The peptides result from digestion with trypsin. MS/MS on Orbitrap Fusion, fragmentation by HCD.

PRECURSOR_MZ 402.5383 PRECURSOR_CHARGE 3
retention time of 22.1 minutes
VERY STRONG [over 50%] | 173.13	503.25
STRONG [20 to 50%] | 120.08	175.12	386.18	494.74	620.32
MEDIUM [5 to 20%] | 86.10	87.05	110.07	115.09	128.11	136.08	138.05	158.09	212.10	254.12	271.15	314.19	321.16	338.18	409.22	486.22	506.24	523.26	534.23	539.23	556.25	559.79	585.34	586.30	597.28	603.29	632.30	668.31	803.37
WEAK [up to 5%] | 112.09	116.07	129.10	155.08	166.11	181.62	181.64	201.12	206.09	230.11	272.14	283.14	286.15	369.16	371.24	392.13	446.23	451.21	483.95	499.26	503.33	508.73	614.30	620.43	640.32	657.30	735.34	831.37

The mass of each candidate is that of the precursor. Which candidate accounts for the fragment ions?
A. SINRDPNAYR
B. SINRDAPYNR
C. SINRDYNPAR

Best fit: A
Matches among the b and y ions: 11 for A, 8 for B and 8 for C.

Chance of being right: 0.99
Identified fragments:
173.13,a2
503.25,y8++
620.32,y5
175.12,y1
386.18,internal NRD
494.74,y8-NH3++
338.18,y2
136.08,imm Y
86.10,imm L/I
409.22,y3
586.30,b5
158.09,y1-NH3
523.26,y4
506.24,y4-NH3
321.16,y2-NH3
271.15,internal NR
87.05,imm N
603.29,y5-NH3
212.10,internal PN
559.79,y9++
112.09,imm R-NH3
446.23,y7++
201.12,b2
499.26,internal INRD
283.14,internal PNA
272.14,internal RD
735.34,y6